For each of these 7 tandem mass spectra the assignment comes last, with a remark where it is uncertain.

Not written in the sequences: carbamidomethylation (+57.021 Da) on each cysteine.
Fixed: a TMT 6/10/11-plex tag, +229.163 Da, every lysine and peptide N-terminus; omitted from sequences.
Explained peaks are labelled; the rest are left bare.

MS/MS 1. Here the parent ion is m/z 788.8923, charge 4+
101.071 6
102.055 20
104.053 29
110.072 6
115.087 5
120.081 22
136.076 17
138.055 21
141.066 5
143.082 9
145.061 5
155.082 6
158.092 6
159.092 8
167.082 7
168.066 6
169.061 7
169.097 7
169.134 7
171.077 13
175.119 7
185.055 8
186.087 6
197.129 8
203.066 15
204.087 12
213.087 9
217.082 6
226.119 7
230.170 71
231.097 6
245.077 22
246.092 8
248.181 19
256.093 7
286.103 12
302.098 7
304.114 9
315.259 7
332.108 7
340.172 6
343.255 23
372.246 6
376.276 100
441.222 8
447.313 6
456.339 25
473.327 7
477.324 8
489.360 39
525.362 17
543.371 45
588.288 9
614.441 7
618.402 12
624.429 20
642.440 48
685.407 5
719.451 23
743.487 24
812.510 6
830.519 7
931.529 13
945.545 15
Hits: not identified

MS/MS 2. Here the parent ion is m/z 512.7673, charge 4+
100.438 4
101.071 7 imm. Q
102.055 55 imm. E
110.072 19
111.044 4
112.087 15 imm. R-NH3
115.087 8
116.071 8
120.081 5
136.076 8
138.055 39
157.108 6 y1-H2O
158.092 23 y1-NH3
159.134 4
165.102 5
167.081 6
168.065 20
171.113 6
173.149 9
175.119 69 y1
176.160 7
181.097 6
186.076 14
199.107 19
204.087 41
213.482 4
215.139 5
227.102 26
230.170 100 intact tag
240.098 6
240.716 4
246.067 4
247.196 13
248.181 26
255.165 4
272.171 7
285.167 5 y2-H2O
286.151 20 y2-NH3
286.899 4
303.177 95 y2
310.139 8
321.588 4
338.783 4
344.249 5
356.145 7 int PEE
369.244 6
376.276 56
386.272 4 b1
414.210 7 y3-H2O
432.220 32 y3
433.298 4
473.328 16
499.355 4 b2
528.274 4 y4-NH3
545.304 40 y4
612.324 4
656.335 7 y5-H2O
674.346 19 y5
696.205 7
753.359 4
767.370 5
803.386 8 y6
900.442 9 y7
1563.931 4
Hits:
1) RLS[+79.9663]QRPTPEELEQR (weak, 55%)
2) RLSQRPT[+79.9663]PEELEQR (weak, 45%)
The doubt is over which residue is modified.

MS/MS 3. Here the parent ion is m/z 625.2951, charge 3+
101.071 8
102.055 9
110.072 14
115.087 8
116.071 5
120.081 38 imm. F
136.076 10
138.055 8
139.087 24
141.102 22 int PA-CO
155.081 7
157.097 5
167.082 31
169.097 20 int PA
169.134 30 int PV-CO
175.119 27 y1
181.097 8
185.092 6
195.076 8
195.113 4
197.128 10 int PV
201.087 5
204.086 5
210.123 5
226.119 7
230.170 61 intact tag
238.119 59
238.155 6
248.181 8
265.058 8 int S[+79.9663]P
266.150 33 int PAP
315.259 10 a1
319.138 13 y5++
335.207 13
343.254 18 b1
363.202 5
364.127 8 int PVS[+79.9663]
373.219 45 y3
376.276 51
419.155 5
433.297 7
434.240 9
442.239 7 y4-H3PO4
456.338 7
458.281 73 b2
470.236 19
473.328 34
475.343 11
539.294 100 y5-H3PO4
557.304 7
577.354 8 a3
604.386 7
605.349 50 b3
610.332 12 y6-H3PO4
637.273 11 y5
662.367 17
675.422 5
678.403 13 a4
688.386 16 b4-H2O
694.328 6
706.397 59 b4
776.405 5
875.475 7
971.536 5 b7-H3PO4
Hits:
1) IDFTPVS[+79.9663]PAPS[+79.9663]PTR (very strong, 98%)
Intensity explained: 60%
Cleavages seen: 7 of 13

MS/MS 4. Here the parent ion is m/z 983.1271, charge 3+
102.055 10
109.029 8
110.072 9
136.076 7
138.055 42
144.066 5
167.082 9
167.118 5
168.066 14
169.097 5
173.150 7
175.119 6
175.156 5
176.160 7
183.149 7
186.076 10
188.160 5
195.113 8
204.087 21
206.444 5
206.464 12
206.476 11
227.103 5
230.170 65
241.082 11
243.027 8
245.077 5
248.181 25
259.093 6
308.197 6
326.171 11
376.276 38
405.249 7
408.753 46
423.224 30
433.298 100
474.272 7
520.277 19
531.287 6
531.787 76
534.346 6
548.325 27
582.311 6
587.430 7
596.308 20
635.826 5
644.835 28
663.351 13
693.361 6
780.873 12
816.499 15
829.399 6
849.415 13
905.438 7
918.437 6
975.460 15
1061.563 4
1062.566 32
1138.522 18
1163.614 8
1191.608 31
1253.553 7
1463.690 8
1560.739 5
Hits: unidentified

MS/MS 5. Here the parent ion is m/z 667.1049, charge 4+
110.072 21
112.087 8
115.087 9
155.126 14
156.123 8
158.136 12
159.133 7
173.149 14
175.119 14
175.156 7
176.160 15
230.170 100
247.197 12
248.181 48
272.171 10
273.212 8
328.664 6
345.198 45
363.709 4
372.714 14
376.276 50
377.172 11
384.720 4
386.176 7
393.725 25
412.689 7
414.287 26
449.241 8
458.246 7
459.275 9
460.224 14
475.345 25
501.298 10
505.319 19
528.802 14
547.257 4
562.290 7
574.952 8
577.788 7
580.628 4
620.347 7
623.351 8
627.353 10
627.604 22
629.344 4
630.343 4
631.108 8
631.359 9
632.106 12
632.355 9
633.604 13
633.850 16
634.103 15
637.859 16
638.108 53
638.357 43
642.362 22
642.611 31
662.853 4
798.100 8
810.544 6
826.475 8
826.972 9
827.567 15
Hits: unassigned

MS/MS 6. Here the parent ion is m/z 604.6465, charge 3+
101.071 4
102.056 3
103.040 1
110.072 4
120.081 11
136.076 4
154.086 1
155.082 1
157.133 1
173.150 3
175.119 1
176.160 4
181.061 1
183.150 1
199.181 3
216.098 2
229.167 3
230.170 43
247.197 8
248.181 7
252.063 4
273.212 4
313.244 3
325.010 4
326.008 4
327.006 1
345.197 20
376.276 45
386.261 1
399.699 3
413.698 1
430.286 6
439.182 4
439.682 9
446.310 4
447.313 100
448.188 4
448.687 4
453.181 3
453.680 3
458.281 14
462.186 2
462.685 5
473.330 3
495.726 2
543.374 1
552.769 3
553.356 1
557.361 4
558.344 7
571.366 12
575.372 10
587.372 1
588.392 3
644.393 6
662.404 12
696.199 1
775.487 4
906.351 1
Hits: none found

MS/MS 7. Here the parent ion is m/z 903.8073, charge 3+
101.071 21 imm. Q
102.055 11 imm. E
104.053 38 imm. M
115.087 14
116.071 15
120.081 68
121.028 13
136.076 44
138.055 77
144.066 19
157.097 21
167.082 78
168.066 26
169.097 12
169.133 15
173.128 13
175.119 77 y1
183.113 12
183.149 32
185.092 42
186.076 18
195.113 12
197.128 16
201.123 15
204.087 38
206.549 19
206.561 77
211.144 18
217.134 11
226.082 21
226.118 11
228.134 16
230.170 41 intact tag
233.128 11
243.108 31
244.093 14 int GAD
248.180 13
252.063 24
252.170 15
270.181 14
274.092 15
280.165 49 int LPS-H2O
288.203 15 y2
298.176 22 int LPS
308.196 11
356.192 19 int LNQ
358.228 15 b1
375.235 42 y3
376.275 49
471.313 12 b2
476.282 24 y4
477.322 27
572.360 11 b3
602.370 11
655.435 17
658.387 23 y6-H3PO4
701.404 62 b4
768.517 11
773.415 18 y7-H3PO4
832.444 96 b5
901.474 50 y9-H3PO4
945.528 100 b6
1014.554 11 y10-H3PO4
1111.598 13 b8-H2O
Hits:
1) QLTEMLPSILNQLGADS[+79.9663]LTSLR (strong, 95%)
Intensity explained: 43%
Cleavages seen: 10 of 21

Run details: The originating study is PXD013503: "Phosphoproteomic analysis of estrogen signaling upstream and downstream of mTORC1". The sample is from Homo sapiens. Acquired on Q Exactive.